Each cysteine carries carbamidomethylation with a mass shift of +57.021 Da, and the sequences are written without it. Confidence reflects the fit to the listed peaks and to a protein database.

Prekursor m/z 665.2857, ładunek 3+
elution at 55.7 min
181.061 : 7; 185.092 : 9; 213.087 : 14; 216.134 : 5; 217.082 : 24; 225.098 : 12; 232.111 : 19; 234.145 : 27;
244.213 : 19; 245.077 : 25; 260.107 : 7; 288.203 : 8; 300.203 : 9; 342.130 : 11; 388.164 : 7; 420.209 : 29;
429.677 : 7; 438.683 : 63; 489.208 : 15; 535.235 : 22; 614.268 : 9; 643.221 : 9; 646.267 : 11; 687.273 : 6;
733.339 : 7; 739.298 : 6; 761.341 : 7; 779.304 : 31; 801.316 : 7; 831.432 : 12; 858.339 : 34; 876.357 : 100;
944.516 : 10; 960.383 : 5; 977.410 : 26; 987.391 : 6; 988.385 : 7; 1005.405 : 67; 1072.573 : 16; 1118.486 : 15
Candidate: DEFGTHNGFIPDEN[Deamidated]GESK (prob. 99%)
Formula: C85H120N22O34; Calculated mass: 1992.8337 Da; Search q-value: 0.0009; Neutral mass: 1992.835 Da
Interpreted peaks: internal PD-CO 185.092 | internal PD 213.087 | y2-H2O+ 216.134 | a2+ 217.082 | y2+ 234.145 | b2+ 245.077 | internal PDE 342.130 | y4+ 420.209 | b8++ 429.677 | y8++ 438.683 | y5+ 535.235 | internal PDEN[Deamidated]GE 643.221 | y6-H2O+ 646.267 | b6+ 687.273 | y7+ 779.304 | b7+ 801.316 | b8+ 858.339 | y8+ 876.357 | a9+ 977.410 | b9-H2O+ 987.391 | b9-NH3+ 988.385 | b9+ 1005.405 | b10+ 1118.486

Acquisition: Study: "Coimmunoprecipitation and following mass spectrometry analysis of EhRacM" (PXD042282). The material is from Entamoeba histolytica HM-1:IMSS. Sample conditions: strain: HM-1:IMSS; material: trophozoites; genotype: empty vector (pEhEx-HA mock); treatment: DSP crosslinking; medium: BIS medium; extract: anti-HA co-immunoprecipitation eluate. Proteins were proteolysed with trypsin. The instrument in this experiment was Orbitrap Fusion Lumos.